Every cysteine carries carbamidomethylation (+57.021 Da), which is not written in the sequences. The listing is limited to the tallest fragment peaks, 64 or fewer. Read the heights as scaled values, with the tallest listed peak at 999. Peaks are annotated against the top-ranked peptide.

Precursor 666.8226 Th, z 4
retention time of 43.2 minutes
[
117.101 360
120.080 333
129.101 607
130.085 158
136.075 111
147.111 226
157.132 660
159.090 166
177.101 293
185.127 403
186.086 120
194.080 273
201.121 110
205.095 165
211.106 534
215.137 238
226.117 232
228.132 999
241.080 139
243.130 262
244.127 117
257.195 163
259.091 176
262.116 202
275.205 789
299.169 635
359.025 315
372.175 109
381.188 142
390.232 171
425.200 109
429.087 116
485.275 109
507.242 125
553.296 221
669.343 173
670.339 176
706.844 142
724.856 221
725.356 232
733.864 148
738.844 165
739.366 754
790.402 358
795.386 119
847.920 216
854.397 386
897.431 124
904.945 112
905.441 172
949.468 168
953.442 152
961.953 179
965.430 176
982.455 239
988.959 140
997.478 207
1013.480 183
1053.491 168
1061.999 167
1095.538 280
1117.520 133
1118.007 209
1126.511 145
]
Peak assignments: 147.111 -> y1, 275.205 -> y2, 390.232 -> y3, 553.296 -> y4, 739.366 -> y5, 854.397 -> y6, 982.455 -> y7, 1095.538 -> y8, 669.343 -> y10^2+, 733.864 -> y11^2+, 790.402 -> y12^2+, 847.920 -> y13^2+, 904.945 -> y14^2+, 961.953 -> y15^2+, 997.478 -> y16^2+, 1061.999 -> y17^2+, 1126.511 -> y18^2+, 228.132 -> b2, 299.169 -> b3, 670.339 -> b6, 905.441 -> b16^2+, 129.101 -> y1-H2O, 130.085 -> y1-NH3, 257.195 -> y2-H2O, 965.430 -> y7-NH3, 724.856 -> y11-H2O^2+, 725.356 -> y11-NH3^2+, 953.442 -> y15-NH3^2+, 988.959 -> y16-NH3^2+, 1053.491 -> y17-NH3^2+, 1117.520 -> y18-H2O^2+, 1118.007 -> y18-NH3^2+, 211.106 -> b2-NH3, 157.132 -> int(AL-CO), 185.127 -> int(AL), 186.086 -> int(AN), 215.137 -> int(LE-CO), 241.080 -> int(EE-H2O), 243.130 -> int(LE), 244.127 -> int(DK), 259.091 -> int(EE), 372.175 -> int(LEE), 136.075 -> imm Y, 159.090 -> imm W
Matches:
#1 VQALEEANNDLENKIQDWYDKK with an M+1 precursor (confidence 90%)
Mods: none | Formula: C116H179N31O41 | Calculated monoisotopic mass: 2662.2875 Da | Share of listed intensity explained: 76% | Protein match: Keratin, type I cytoskeletal 9 (KRT9, P35527) | Residues: 171-192 | Species: Homo sapiens | Order not shown by the fragments: V1-Q2, N13-K14

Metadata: Sample: Homo sapiens. Digestion protease: trypsin. Precursor fragmentation: HCD.